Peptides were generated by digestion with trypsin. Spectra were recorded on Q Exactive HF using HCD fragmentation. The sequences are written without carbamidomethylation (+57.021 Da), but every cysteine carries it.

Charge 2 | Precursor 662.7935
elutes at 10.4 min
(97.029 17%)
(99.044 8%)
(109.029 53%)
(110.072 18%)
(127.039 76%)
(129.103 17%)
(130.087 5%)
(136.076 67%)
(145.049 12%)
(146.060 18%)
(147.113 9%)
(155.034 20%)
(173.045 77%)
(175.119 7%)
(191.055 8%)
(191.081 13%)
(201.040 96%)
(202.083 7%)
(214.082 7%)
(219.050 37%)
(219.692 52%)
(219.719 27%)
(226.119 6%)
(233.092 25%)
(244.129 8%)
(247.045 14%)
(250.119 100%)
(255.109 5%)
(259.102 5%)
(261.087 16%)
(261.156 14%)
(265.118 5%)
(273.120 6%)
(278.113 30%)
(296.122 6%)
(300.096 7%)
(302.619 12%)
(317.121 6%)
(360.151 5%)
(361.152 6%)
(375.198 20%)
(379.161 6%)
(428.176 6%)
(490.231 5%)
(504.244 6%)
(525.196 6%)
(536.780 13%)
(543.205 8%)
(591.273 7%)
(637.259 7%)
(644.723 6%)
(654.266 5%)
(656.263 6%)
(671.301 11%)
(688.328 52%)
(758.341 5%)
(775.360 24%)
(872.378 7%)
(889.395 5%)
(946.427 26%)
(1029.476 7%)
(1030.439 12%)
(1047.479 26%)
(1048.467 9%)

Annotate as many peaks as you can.
147.113 y1; 261.156 y2; 375.198 y3; 504.244 y4; 591.273 y5; 688.328 y6; 775.360 y7; 889.395 y8; 946.427 y9; 1047.479 y10; 278.113 b2; 379.161 b3; 637.259 b6; 129.103 y1-H2O; 130.087 y1-NH3; 244.129 y2-NH3; 671.301 y6-NH3; 758.341 y7-NH3; 872.378 y8-NH3; 1030.439 y10-NH3; 261.087 b2-NH3; 361.152 b3-H2O; 250.119 a2; 255.109 internal-TGN-H2O; 259.102 internal-GNS; 273.120 internal-TGN; 360.151 internal-TGNS; 428.176 internal-PSEN; 136.076 Imm-Y

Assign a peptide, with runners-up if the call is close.
- NYTGNSPSENNK - 99%